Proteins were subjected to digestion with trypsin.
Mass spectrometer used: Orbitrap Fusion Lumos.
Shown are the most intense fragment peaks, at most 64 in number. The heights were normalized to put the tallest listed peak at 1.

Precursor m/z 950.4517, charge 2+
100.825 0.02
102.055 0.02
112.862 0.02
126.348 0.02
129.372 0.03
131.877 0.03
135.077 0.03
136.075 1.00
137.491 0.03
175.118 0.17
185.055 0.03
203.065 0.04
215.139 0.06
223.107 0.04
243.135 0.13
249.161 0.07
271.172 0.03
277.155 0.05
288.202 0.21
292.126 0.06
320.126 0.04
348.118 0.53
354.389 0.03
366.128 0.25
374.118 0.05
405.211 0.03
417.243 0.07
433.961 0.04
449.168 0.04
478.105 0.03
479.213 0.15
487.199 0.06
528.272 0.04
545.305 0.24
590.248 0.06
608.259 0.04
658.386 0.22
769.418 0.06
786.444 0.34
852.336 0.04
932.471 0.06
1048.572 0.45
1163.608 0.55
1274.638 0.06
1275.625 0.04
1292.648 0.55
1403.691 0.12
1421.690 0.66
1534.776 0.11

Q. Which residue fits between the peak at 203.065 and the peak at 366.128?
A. A gap of 163.063 fits tyrosine (Y), residue mass 163.063.

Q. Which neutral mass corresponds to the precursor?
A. 1898.889 Da. Working: subtract the proton mass 1.00728 from the m/z, then multiply by 2.

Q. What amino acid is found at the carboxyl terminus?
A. Arginine, written R.

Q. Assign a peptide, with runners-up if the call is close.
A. DSYLEEDVYQLQELR
Confidence: very high

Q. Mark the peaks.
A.
* 102.055 = immonium E
* 136.075 = immonium Y
* 175.118 = y1
* 185.055 = b2-H2O
* 203.065 = b2
* 215.139 = int LE-CO
* 243.135 = int LE
* 249.161 = int YL-CO
* 271.172 = y2-NH3
* 277.155 = int YL
* 288.202 = y2
* 292.126 = int YQ
* 348.118 = b3-H2O
* 366.128 = b3
* 374.118 = int EED
* 405.211 = int YQL
* 417.243 = y3
* 479.213 = b4
* 487.199 = int LEED
* 528.272 = y4-NH3
* 545.305 = y4
* 590.248 = b5-H2O
* 608.259 = b5
* 658.386 = y5
* 769.418 = y6-NH3
* 786.444 = y6
* 852.336 = b7
* 932.471 = y7-NH3
* 1048.572 = y8
* 1163.608 = y9
* 1274.638 = y10-H2O
* 1275.625 = y10-NH3
* 1292.648 = y10
* 1403.691 = y11-H2O
* 1421.690 = y11
* 1534.776 = y12

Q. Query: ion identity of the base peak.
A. It is immonium Y at m/z 136.075: the immonium ion of tyrosine.

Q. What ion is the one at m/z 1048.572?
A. Ion: y8. m/z: 1048.572. Corresponds to the last 8 residues (VYQLQELR), charge 1+.

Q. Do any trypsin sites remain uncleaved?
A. No.